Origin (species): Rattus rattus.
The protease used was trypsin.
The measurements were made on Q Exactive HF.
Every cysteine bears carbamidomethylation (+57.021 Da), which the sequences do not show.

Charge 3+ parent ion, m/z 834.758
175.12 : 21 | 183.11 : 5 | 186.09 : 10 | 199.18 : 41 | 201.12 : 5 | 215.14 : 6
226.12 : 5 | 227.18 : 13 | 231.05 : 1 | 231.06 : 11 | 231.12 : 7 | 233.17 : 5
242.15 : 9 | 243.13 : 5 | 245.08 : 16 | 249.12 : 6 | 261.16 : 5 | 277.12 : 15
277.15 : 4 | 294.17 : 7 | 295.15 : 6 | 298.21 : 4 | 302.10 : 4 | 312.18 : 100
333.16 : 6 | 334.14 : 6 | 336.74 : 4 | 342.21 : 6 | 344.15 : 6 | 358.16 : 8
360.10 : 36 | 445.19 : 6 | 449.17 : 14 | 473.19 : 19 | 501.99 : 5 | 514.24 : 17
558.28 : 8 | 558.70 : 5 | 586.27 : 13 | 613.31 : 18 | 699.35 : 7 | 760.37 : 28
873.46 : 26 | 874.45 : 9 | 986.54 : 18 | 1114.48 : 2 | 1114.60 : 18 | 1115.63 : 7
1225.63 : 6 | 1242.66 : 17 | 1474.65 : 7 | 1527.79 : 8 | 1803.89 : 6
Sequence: ILDDEIFEGDIQQLLFVSDHR - 0.99
Modified residues: none; Chemical formula: C112H172N28O37; Intensity explained: 84%; Cleavages seen: 14 of 20; Protein: Collagen alpha-1(V) chain (Col5a1, Q9JI03); Location: 211-231; Measured neutral mass: 2501.252 Da; Order not fixed by the main ion series: D4-E5, F7-E8, G9-I11, S18-D19
Interpreted peaks: 175.12 -> y1, 312.18 -> y2, 514.24 -> y4, 613.31 -> y5, 760.37 -> y6, 873.46 -> y7, 986.54 -> y8, 1114.60 -> y9, 1242.66 -> y10, 1527.79 -> y13, 1803.89 -> y15, 227.18 -> b2, 342.21 -> b3, 586.27 -> b5, 699.35 -> b6, 294.17 -> y2-H2O, 295.15 -> y2-NH3, 1225.63 -> y10-NH3, 199.18 -> a2, 215.14 -> int. EI-CO, 231.06 -> int. DD, 233.17 -> int. IF-CO, 242.15 -> int. IQ, 243.13 -> int. EI, 245.08 -> int. DE, 249.12 -> int. FE-CO, 261.16 -> int. IF, 277.12 -> int. FE, 302.10 -> int. EGD, 334.14 -> int. FEG, 344.15 -> int. LDD, 358.16 -> int. DEI, 360.10 -> int. DDE, 449.17 -> int. FEGD, 473.19 -> int. LDDE